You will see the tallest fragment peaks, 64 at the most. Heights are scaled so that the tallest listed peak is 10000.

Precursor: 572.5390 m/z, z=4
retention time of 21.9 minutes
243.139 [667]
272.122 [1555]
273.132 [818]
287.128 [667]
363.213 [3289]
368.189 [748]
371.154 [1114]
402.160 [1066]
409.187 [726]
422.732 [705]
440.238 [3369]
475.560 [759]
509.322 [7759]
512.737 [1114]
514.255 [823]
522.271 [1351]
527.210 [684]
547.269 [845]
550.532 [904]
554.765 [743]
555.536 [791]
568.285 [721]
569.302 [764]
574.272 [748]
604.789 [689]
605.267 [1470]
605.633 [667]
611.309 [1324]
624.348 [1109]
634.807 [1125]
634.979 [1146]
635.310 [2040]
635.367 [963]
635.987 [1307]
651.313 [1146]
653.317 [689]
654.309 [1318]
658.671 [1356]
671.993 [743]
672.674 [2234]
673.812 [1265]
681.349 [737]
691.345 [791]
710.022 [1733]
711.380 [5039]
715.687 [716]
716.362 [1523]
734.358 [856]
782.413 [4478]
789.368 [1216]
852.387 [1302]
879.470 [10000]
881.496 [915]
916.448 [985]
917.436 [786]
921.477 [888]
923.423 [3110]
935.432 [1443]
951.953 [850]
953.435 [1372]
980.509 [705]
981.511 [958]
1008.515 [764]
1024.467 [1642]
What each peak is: 509.322 y4, 624.348 y5, 711.380 y6, 782.413 y7, 879.470 y8, 440.238 y8^2+, 980.509 y9, 691.345 y13^2+, 568.285 y16^3+, 916.448 y17^2+, 611.309 y17^3+, 951.953 y18^2+, 634.979 y18^3+, 1008.515 y19^2+, 672.674 y19^3+, 715.687 y20^3+, 272.122 b3, 654.309 b13^2+, 363.213 PHK internal, 371.154 PASD internal, 402.160 TGQD internal, 605.267 PASDPH internal, 635.310 y18^3+ isotope
Proposed sequence: AAELAEAHITGQDTPASDPHKK [confident]
PTMs: none
Elemental formula: C97H155N29O35
Theoretical neutral mass: 2286.1240 Da
Intensity explained: 56%
Backbone bonds with an ion: 12 of 21
Protein: Uncharacterized protein (EDS130_LOCUS34954, A0A813QR69)
Location: 14-35
Residues whose order the peaks leave open: A7-I9, T10-D13, P19-K22

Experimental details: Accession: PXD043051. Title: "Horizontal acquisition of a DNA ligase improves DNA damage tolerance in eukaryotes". Sample organism: Adineta vaga. Conditions of this sample: material: whole animal soluble protein extract. Digestion protease: trypsin. Analysis was carried out on timsTOF Pro.